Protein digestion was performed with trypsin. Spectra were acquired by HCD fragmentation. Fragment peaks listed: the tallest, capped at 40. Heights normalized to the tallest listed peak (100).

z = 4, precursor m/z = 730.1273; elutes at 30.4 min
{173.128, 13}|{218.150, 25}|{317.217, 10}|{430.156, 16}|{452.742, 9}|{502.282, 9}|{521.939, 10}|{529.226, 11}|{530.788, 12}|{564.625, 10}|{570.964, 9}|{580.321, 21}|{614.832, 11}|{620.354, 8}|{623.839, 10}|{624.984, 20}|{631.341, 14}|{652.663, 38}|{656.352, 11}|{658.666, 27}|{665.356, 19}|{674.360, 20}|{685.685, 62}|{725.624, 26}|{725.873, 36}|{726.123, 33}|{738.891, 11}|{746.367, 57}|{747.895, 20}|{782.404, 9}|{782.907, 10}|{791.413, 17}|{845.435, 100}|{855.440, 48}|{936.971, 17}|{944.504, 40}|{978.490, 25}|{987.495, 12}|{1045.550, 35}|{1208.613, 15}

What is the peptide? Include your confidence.
SGKPIHHFVGVSTFSQYTVVDENAVAK 99%

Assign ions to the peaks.
218.15: y2, 317.22: y3, 631.34: y6, 746.37: y7, 845.44: y8, 944.50: y9, 1045.55: y10, 1208.61: y11, 620.35: b6, 452.74: b8^2, 530.79: b10^2, 580.32: b11^2, 623.84: b12^2, 674.36: b13^2, 747.90: b14^2, 791.41: b15^2, 855.44: b16^2, 936.97: b17^2, 624.98: b17^3, 987.50: b18^2, 658.67: b18^3, 614.83: b12-H2O^2, 665.36: b13-H2O^2, 738.89: b14-H2O^2, 782.40: b15-H2O^2, 978.49: b18-H2O^2, 725.62: precursor-H2O^4, 725.87: precursor-NH3^4, 430.16: internal-DENA, 726.12: precursor-NH3^4+i, 782.91: b15-H2O^2+i